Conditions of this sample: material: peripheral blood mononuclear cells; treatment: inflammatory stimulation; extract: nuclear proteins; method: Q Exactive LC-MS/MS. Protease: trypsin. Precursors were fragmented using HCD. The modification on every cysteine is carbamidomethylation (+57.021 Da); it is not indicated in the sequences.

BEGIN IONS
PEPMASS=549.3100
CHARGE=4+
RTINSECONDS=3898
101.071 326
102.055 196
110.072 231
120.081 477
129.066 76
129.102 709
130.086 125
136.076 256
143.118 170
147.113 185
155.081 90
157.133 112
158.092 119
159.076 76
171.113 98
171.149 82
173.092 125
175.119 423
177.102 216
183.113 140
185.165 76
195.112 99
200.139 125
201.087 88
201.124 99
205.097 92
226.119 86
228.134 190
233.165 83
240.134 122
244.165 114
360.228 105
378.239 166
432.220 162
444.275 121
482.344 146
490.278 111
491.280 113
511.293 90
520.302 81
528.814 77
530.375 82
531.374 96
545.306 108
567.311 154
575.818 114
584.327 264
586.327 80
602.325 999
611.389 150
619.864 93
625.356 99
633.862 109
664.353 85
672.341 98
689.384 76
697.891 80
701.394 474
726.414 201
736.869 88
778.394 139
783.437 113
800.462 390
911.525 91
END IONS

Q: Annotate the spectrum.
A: 101.071 -> immonium Q | 102.055 -> immonium E | 143.118 -> GL-CO internal | 158.092 -> y1-NH3 | 171.113 -> GL internal | 175.119 -> y1 | 200.139 -> QV-CO internal | 228.134 -> QV internal | 233.165 -> b4-NH3^2+ | 432.220 -> y3 | 482.344 -> b4 | 490.278 -> y13^3+ | 511.293 -> b9-H2O^2+ | 520.302 -> b9^2+ | 545.306 -> y4 | 575.818 -> b10-NH3^2+ | 584.327 -> b10^2+ | 602.325 -> y5 | 611.389 -> b5 | 633.862 -> b11^2+ | 689.384 -> b12-NH3^2+ | 697.891 -> b12^2+ | 701.394 -> y6 | 726.414 -> b6 | 783.437 -> b7 | 800.462 -> y7 | 911.525 -> b8

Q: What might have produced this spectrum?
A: LRVLEDGKQQVQVVGLQER
Confidence: 90%

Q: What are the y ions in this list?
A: y1, y3, y4, y5, y6, y7 and y13.

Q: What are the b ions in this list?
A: b4, b5, b6, b7, b8, b9, b10, b11 and b12.

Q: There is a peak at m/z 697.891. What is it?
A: That's b12^2+ at m/z 697.891, in other words the first 12 residues (LRVLEDGKQQVQ), charge 2+.